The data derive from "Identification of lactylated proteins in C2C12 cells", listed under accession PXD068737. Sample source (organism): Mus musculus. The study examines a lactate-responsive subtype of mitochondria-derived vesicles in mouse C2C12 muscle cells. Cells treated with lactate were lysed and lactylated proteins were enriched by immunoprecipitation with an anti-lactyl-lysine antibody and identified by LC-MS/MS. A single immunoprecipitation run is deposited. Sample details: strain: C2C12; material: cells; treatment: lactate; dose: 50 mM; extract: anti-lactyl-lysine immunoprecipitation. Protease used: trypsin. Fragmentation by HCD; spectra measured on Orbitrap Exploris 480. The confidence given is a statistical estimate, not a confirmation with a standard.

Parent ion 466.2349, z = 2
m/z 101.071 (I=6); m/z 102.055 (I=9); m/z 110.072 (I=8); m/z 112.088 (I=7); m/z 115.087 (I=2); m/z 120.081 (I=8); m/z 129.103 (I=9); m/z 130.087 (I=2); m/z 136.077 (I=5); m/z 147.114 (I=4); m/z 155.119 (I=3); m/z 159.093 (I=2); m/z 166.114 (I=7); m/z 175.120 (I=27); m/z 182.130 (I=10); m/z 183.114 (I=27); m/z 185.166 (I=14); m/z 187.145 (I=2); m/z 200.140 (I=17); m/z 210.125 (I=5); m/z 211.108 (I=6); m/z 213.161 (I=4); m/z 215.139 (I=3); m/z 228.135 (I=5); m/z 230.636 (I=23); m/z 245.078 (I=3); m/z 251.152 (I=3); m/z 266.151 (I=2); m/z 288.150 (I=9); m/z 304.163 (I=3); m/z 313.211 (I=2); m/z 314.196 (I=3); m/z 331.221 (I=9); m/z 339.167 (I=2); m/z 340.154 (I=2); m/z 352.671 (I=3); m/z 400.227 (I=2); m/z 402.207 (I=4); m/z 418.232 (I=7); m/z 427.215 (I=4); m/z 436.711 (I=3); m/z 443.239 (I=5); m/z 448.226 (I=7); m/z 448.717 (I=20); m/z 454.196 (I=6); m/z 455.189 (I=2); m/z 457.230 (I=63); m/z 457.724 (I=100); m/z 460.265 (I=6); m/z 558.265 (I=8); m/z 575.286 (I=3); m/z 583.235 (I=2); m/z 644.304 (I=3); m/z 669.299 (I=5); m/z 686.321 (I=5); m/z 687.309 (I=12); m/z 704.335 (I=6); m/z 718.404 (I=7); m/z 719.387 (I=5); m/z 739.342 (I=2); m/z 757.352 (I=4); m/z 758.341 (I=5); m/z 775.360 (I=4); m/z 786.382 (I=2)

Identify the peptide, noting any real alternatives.
QVEAGNTGR
Probability correct: 90%
Alternatives: none found

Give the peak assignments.
ion	m/z
a1	101.07
Imm-E	102.06
Imm-R-NH3	112.09
y1	175.12
a2	200.14
b2-H2O	210.13
b2-NH3	211.11
b2	228.14
y6 2+	288.15
b3-H2O	339.17
b3-NH3	340.15
y7 2+	352.67
y8 2+	402.21
parent-H2O 2+	457.23
parent-NH3 2+	457.72
y6-NH3	558.27
y6	575.29
y7-H2O	686.32
y7-NH3	687.31
y7	704.34
b8-H2O	739.34
b8	757.35
y8-NH3	786.38

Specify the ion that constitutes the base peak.
Identity of m/z 457.724: parent-NH3 2+ - the whole peptide after loss of ammonia.